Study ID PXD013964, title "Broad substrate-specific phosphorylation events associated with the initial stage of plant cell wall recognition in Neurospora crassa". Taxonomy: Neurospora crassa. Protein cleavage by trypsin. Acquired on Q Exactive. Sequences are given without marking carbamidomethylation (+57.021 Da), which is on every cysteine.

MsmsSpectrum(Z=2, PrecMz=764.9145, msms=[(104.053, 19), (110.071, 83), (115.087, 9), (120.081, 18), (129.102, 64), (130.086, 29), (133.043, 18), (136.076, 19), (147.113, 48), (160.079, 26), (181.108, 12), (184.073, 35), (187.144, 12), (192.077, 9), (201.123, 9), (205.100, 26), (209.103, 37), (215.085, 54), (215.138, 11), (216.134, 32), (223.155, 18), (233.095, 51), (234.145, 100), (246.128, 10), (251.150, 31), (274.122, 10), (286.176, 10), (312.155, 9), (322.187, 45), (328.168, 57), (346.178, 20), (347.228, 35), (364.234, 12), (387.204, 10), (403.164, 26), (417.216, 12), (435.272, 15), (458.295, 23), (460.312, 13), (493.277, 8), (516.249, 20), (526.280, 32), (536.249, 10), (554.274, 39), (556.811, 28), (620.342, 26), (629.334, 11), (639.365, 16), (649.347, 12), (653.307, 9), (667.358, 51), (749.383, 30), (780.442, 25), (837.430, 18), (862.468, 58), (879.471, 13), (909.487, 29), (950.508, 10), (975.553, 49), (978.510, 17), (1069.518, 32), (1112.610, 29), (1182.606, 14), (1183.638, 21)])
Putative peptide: MTIAHLIECLLSK
Probability correct: 0.99
Alternative assignments: none
Elemental formula: C67H117N17O19S2
Mass error: -0.6 ppm
Bond coverage: 11 of 12
Ion assignments: y1 at 147.113, y2 at 234.145, y3 at 347.228, y4 at 460.312, y5 at 620.342, y6 at 749.383, y7 at 862.468, y8 at 975.553, y9 at 1112.610, y9^2+ at 556.811, y10 at 1183.638, b2 at 233.095, b3 at 346.178, b4 at 417.216, b5 at 554.274, b6 at 667.358, b7 at 780.442, b8 at 909.487, b9 at 1069.518, b10 at 1182.606, y1-H2O at 129.102, y1-NH3 at 130.086, y2-H2O at 216.134, b2-H2O at 215.085, b3-H2O at 328.168, b6-H2O at 649.347, a2 at 205.100, a5 at 526.280, a6 at 639.365, int. AH-CO at 181.108, int. TI-CO at 187.144, int. LS at 201.123, int. AH at 209.103, int. TI at 215.138, int. HL-CO at 223.155, int. CL-CO at 246.128, int. HL at 251.150, int. CL at 274.122, int. TIA at 286.176, int. IAH at 322.187, int. HLI at 364.234, int. CLL at 387.204, int. IEC at 403.164, int. IAHL at 435.272, int. HLIE at 493.277, int. LIEC at 516.249, imm(M) at 104.053, imm(H) at 110.071, imm(C(cam)) at 133.043